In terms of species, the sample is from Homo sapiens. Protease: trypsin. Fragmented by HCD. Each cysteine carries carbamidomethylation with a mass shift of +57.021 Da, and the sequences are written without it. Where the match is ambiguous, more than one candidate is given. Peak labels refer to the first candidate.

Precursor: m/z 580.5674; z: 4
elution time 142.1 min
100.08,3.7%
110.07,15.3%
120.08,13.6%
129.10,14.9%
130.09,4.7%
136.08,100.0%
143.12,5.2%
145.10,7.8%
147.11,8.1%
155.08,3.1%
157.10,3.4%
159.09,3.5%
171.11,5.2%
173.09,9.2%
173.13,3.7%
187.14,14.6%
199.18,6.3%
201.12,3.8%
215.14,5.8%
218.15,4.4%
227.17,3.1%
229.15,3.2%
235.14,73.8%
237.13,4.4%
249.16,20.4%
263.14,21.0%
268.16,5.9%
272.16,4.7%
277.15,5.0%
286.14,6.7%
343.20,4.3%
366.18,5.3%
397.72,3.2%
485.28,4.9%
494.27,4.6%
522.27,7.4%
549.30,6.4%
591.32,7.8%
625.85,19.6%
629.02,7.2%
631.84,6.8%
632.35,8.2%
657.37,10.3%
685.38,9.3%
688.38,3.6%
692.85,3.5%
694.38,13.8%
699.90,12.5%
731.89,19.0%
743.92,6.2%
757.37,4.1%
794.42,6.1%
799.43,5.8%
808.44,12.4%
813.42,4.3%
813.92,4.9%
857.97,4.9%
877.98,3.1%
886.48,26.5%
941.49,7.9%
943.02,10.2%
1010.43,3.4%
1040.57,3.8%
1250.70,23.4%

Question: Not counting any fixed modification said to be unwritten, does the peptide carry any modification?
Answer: The answer is no.

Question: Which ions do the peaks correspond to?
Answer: immonium H at 110.07; immonium F at 120.08; internal-GV-CO at 129.10; immonium Y at 136.08; internal-VA-CO at 143.12; internal-AT-CO at 145.10; internal-GP at 155.08; internal-GV at 157.10; internal-VA at 171.11; internal-AT at 173.09; internal-TL-CO at 187.14; internal-TL at 215.14; y2 at 229.15; a2 at 235.14; internal-VH at 237.13; b2 at 263.14; y3-H2O at 268.16; internal-VAT at 272.16; internal-GVE at 286.14; internal-ATLG at 343.20; internal-EVH at 366.18; y7 2+ at 397.72; y16 3+ at 591.32; y11 2+ at 625.85; y17 3+ at 629.02; y6 at 657.37; y12-H2O 2+ at 685.38; y12 2+ at 694.38; y13 2+ at 743.92; y7 at 794.42; y14-H2O 2+ at 799.43; y14 2+ at 808.44; y15 2+ at 857.97; y16-NH3 2+ at 877.98; y16 2+ at 886.48; y8 at 941.49; y17 2+ at 943.02; y9 at 1040.57; y11 at 1250.70

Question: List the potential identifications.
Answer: {"YVATLGVEVHPLVFHTNRGPI": 0.99}